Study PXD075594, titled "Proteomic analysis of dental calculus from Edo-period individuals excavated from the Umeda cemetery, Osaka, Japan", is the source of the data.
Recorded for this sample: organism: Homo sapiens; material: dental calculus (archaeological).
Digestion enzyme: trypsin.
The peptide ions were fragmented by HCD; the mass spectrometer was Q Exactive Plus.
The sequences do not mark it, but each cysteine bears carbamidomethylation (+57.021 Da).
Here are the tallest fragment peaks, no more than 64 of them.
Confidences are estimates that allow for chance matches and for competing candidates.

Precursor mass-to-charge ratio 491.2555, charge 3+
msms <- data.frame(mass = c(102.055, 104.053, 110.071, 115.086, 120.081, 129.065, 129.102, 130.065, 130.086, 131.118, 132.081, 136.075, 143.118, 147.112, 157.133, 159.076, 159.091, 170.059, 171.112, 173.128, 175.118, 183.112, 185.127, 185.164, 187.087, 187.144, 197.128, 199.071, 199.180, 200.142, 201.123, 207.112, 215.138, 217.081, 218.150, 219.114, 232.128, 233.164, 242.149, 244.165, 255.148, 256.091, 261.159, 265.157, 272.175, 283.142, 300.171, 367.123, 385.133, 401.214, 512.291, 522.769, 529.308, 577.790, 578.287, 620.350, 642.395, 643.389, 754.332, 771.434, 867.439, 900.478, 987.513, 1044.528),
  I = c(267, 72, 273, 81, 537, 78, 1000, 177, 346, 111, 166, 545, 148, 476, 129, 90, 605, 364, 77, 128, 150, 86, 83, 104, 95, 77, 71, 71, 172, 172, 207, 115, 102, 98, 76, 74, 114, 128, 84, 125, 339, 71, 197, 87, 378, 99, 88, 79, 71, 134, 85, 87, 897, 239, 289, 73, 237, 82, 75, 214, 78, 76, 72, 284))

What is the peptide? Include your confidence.
1. WLQGSQ(deam)ELPREK [secure, 99%]

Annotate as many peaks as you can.
102.055 Imm-E, 129.102 y1-H2O, 130.086 y1-NH3, 147.112 y1, 159.091 Imm-W, 265.157 y4^2, 272.175 a2, 300.171 b2, 522.769 y9^2, 529.308 y4, 577.790 y10-H2O^2, 578.287 y10-NH3^2, 642.395 y5, 771.434 y6, 900.478 y7, 987.513 y8, 1044.528 y9

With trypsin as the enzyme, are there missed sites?
1 left uncut: after R10.

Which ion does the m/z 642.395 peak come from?
m/z 642.395 is assigned as y5, that is, the last 5 residues (LPREK), charge 1+.